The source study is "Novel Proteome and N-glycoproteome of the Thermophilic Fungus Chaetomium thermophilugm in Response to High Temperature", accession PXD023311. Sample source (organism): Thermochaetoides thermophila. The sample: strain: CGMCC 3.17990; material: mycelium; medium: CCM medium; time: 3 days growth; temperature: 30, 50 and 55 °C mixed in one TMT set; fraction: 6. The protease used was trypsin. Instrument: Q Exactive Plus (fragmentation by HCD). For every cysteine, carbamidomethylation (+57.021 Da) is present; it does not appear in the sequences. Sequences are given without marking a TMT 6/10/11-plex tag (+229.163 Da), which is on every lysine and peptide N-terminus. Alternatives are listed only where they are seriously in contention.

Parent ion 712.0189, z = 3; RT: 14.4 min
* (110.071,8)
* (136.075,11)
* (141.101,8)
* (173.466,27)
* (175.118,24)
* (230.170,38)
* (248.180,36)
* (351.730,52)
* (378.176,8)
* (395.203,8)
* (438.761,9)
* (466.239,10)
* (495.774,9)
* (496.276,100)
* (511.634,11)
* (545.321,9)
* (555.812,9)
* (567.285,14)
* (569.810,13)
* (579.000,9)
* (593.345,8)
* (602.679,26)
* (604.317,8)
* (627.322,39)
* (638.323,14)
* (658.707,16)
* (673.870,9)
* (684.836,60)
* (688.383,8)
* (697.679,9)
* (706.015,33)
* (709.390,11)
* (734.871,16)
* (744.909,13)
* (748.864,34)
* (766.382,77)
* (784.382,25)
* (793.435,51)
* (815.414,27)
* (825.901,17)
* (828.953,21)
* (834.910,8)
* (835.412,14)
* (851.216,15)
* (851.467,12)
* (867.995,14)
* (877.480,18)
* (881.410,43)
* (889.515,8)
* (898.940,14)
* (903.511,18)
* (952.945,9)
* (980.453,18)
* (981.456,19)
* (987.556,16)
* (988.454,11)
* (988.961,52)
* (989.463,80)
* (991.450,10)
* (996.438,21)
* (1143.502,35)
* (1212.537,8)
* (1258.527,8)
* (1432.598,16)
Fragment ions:
ion	m/z
y1+ +R	175.118
y3+ +GY	395.203
y4+ +A	466.239
y5+ +T	567.285
y6+ +A	638.323
y8+ +GA	766.382
y9+ +D	881.410
y10+ +D	996.438
y11+ +F	1143.502
y12+ +D	1258.527
y14+ +SS	1432.598
b2++ +KD	351.730
b4++ +SS	438.761
b5++ +D	496.276
b6++ +F	569.810
b7++ +D	627.322
b8++ +D	684.836
b10++ +GA	748.864
b11++ +A	784.382
b12++ +T	834.910
b14++ +AG	898.940
y3-NH3+	378.176
b12-H2O++	825.901
prec-H2O+++	706.015
imm Y	136.075
intact tag	230.170
b12++ iso1	835.412
Putative peptide: KDSSDFDDGAATAGYR
ID confidence: near certain, 99%
Calculated monoisotopic mass: 2133.0380 Da
Share of listed intensity explained: 53%
Backbone bonds with an ion: 12 of 15
Protein: Nucleoporin NUP82 (NUP82, G0S4F3)
Protein positions: 92-107
Measured neutral mass: 2133.035 Da